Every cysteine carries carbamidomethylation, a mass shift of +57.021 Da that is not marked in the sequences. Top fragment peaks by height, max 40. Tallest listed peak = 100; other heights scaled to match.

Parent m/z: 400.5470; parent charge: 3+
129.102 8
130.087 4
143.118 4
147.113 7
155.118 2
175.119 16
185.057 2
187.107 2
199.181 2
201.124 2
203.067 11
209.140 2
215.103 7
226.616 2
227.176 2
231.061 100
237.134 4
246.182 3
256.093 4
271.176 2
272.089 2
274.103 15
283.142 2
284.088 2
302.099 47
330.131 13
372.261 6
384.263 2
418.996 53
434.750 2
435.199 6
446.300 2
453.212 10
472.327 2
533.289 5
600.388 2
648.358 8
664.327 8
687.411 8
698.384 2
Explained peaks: [(147.113, "y(1) +K"), (246.182, "y(2) +V"), (446.300, "y(4) +SI"), (648.358, "y(6) +SD"), (237.134, "b(2) +HV"), (453.212, "b(4) +DT"), (129.102, "y(1)-H2O"), (130.087, "y(1)-NH3"), (435.199, "b(4)-H2O"), (209.140, "a(2)")]
Putative peptide: HVDTVSDSIVK
Probability correct: 90%
PTMs: none
Chemical formula: C51H86N14O19
Error: -0.2 ppm
Explained intensity: 14%
Bonds covered: 6 of 10
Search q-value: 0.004
Precursor neutral mass: 1198.619 Da

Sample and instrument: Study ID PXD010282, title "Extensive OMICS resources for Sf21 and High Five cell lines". The study covers Spodoptera frugiperda and Trichoplusia ni. Sample details: strain: High Five; material: cells; extract: tryptic peptides, high pH reversed-phase prefractionated; method: MaxQuant Andromeda peak list, HCD FTMS. The peptides result from digestion with trypsin. Processing: isotope clusters collapsed and converted to charge 1; other peaks left as measured.